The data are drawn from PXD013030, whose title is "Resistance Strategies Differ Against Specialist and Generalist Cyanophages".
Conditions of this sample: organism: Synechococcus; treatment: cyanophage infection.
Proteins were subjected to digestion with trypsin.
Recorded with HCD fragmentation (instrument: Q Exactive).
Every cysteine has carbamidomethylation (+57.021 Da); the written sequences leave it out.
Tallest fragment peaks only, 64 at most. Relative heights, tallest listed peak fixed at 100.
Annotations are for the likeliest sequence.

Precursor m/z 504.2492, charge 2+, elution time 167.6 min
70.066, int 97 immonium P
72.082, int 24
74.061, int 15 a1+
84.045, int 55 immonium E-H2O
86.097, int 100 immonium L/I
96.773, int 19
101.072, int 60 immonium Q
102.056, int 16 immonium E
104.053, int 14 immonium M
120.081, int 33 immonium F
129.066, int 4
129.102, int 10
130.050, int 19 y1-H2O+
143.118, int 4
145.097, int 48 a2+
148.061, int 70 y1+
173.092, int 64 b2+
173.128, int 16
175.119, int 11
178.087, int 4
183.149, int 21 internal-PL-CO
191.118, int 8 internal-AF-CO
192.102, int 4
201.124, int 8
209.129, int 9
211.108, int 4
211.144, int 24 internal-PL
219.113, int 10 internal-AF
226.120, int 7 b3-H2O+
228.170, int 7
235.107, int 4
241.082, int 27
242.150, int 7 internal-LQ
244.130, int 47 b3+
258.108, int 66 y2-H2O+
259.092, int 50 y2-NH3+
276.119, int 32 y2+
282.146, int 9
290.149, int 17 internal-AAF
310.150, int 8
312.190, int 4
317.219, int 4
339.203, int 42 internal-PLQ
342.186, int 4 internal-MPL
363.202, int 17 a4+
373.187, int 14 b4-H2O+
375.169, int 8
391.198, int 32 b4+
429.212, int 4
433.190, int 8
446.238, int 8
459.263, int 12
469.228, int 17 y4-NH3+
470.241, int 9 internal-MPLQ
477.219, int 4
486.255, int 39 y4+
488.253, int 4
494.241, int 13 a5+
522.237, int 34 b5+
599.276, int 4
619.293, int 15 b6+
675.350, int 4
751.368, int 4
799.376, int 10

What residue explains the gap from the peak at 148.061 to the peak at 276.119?
The spacing comes out at 128.058. That corresponds to glutamine (Q), residue mass 128.059.

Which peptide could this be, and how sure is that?
TAAFMPLQE, probability 0.99